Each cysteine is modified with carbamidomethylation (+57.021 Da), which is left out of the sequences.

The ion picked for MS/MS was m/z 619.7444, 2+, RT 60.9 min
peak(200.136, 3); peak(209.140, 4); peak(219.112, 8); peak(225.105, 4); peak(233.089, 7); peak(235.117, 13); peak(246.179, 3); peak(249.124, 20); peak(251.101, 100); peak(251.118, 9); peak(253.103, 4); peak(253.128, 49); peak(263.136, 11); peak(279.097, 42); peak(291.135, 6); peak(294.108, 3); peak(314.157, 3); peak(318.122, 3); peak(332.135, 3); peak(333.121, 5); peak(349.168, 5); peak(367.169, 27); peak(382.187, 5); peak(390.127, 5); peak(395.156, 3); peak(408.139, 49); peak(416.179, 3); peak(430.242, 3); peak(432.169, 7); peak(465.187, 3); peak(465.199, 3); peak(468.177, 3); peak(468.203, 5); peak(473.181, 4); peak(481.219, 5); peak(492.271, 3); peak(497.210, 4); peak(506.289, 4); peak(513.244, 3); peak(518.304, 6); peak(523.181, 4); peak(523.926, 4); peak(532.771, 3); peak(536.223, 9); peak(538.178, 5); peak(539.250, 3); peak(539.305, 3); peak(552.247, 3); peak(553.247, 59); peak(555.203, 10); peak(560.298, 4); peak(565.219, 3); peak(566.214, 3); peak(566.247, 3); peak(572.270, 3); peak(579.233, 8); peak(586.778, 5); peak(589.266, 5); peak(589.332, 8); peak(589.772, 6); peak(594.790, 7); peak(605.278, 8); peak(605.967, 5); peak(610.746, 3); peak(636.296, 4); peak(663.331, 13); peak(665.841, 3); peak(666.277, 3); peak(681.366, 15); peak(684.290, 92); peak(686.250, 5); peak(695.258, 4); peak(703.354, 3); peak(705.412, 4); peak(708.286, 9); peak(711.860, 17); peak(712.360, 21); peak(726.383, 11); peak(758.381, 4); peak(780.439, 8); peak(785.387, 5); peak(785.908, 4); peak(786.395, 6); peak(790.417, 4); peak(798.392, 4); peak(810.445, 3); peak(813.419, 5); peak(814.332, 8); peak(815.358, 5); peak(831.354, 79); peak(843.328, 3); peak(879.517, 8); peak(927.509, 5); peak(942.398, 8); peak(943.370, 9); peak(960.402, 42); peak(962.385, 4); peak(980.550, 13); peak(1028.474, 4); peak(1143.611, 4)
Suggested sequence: DYEFMWNPH - 0.99
Elemental formula: C58H71N13O16S
Monoisotopic mass: 1237.4862 Da
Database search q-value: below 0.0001
Source protein: Creatine kinase B-type (CKB, P12277)
Protein positions: 268-276
Taxon: Homo sapiens
Neutral mass: 1237.474 Da
Termini: one end was not made by the enzyme
Stretches of unproven order: D1-Y2, P8-H9
Fragment assignments: 253.128 [y2+], 367.169 [y3+], 553.247 [y4+], 684.290 [y5+], 831.354 [y6+], 416.179 [y6++], 960.402 [y7+], 279.097 [b2+], 408.139 [b3+], 555.203 [b4+], 686.250 [b5+], 235.117 [y2-H2O+], 536.223 [y4-NH3+], 814.332 [y6-NH3+], 942.398 [y7-H2O+], 943.370 [y7-NH3+], 390.127 [b3-H2O+], 251.101 [a2+], 610.746 [precursor-H2O++], 432.169 [MWN internal], 579.233 [FMWN internal]

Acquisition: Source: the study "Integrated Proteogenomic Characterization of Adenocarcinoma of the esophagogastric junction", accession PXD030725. The sample material stems from Homo sapiens. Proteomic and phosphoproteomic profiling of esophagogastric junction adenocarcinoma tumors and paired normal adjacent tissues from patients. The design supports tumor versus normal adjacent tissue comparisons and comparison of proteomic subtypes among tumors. Proteolytic enzyme: trypsin. Data acquired on autoflex.